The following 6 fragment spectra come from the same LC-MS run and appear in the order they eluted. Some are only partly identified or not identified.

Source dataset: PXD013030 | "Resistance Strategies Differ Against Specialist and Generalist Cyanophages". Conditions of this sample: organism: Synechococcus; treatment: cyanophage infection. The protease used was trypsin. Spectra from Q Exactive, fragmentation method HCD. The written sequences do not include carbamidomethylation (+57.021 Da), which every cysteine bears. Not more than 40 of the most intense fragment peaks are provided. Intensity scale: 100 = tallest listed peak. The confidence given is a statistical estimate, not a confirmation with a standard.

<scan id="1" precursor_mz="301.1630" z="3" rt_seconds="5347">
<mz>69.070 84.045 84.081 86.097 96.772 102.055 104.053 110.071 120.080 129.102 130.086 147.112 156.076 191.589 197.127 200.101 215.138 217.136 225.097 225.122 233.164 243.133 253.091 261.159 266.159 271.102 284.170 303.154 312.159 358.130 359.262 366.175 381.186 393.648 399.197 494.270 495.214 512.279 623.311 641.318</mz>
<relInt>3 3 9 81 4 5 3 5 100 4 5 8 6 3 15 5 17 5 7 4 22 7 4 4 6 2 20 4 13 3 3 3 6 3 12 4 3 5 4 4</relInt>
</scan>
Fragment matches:
y1 +K	147.11
y3 +HD	399.20
y3²⁺	200.10
y4 +I	512.28
b2 +IE	243.13
y1-H2O	129.10
y1-NH3	130.09
y3-H2O	381.19
y3-NH3²⁺	191.59
y4-H2O	494.27
b2-H2O	225.12
a2	215.14
internal-HD-CO	225.10
internal-FI-CO	233.16
internal-HD	253.09
internal-FI	261.16
internal-IHD	366.18
imm E-H2O	84.05
imm K-NH3	84.08
imm L/I	86.10
imm E	102.06
imm H	110.07
imm F	120.08
Peptide call: IEFIHDK
Certainty: likely
Runners-up: IEFIDHK [long shot]

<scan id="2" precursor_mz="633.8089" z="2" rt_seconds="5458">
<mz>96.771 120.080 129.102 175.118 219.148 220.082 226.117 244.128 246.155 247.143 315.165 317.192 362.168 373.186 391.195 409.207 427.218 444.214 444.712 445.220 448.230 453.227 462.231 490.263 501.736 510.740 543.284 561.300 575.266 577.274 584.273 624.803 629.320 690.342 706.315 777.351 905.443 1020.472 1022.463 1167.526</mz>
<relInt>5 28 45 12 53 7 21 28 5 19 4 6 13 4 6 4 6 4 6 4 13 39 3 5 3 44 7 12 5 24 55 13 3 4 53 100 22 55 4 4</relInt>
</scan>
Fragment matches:
y1 +R	175.12
y2 +A	246.16
y3 +A	317.19
y4 +M	448.23
y5 +E	577.27
y6 +E	706.32
y7 +A	777.35
y8 +K	905.44
y8²⁺	453.23
y9 +D	1020.47
y9²⁺	510.74
y10²⁺ +F	584.27
b2 +VF	247.14
b3 +D	362.17
b4 +K	490.26
b5 +A	561.30
b6 +E	690.34
y8-NH3²⁺	444.71
y9-H2O²⁺	501.74
y10-H2O²⁺	575.27
b5-H2O	543.28
a2	219.15
parent-H2O²⁺	624.80
internal-DK	244.13
internal-DKA	315.17
internal-FDK	391.20
internal-FDKA	462.23
imm F	120.08
Peptide call: VFDKAEEMAAR
Certainty: near certain
Runners-up: nothing close
Modified residues: none
Explained intensity: 85%
Bond coverage: 10 of 10

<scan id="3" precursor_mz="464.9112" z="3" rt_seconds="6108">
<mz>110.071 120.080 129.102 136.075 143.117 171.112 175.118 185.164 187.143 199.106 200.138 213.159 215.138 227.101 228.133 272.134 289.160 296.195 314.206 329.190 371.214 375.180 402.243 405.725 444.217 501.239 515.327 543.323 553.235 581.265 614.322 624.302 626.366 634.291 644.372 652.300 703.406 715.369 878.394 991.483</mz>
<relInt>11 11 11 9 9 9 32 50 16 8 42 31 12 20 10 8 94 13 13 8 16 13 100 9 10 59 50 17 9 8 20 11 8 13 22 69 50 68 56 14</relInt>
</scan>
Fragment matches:
y1 +R	175.12
y3 +GG	289.16
y4 +L	402.24
y5 +I	515.33
y6 +E	644.37
y7²⁺ +P	371.21
b2 +VA	171.11
b6	581.27
b7 +A	652.30
b8²⁺ +P	375.18
b9 +E	878.39
b10 +I	991.48
y3-NH3	272.13
b7-H2O	634.29
a2	143.12
a7	624.30
internal-PE-CO	199.11
internal-PE	227.10
internal-LGG	228.13
imm H	110.07
Peptide call: VADHTGAPEILGGR
Certainty: near certain
Runners-up: nothing close
Modified residues: none
Explained intensity: 55%
Bond coverage: 8 of 13

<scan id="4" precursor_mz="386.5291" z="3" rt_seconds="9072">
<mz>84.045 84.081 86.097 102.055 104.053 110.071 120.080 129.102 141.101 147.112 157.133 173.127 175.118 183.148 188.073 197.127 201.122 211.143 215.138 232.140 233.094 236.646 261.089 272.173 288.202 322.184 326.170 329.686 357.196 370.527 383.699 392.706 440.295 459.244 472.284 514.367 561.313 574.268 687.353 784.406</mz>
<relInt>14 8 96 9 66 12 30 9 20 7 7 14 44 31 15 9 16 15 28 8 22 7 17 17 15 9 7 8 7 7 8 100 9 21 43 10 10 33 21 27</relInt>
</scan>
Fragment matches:
y1 +R	175.12
y2 +F	322.18
y3 +H	459.24
y4 +D	574.27
y5 +I	687.35
y6 +P	784.41
y6²⁺	392.71
b2 +ME	261.09
y6-H2O²⁺	383.70
a2	233.09
internal-LP-CO	183.15
internal-LP	211.14
internal-PID	326.17
imm E-H2O	84.05
imm L/I	86.10
imm E	102.06
imm M	104.05
imm H	110.07
imm F	120.08
Peptide call: MELPIDHFR
Certainty: near certain
Runners-up: nothing close
Modified residues: none
Explained intensity: 68%
Bond coverage: 7 of 8

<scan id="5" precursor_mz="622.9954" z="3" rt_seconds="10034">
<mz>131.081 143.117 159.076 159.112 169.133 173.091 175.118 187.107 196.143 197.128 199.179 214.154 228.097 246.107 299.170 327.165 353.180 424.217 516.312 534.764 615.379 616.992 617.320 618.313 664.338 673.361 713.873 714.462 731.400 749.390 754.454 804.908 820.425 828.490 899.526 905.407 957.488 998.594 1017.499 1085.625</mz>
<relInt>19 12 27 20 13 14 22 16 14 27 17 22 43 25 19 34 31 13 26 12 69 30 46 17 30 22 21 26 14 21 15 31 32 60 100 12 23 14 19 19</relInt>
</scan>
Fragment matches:
y1 +R	175.12
y6	673.36
y7 +F	820.43
y8 +H	957.49
y11²⁺ +IEQ	664.34
y12²⁺ +V	713.87
y13²⁺ +A	749.39
y9-NH3²⁺	534.76
y14-NH3²⁺	804.91
b3-NH3	353.18
b4-NH3	424.22
a2	214.15
parent-H2O³⁺	616.99
parent-NH3³⁺	617.32
internal-QAV	299.17
Peptide call: QLQAVIEQHFLEQGAR
Certainty: very likely
Runners-up: nothing close
Modified residues: none
Explained intensity: 36%
Bond coverage: 7 of 15

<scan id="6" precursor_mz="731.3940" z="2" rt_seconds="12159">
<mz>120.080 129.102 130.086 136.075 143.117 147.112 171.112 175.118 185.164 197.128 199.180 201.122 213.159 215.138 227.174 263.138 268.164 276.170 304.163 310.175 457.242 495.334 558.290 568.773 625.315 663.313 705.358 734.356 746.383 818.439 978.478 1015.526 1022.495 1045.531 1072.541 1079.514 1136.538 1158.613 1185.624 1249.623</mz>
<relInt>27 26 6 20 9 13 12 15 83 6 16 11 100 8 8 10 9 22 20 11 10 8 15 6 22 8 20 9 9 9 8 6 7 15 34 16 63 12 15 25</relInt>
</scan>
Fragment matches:
y1 +K	147.11
y2 +Y	310.18
y3 +F	457.24
y4 +T	558.29
y5 +F	705.36
y6 +I	818.44
y8 +GM(ox)	1022.50
y9 +G	1079.51
y10 +G	1136.54
y10²⁺	568.77
y11 +I	1249.62
y11²⁺	625.32
b2 +VL	213.16
y1-H2O	129.10
y1-NH3	130.09
y9-CH4SO	1015.53
y10-CH4SO	1072.54
y11-CH4SO	1185.62
a2	185.16
internal-IG-CO	143.12
internal-IG	171.11
internal-LI-CO	199.18
internal-LI	227.17
imm F	120.08
imm Y	136.08
Peptide call: VLIGGGM(ox)IFTFYK
Certainty: near certain
Runners-up: nothing close
Modified residues: oxidation on M7
Explained intensity: 77%
Bond coverage: 10 of 12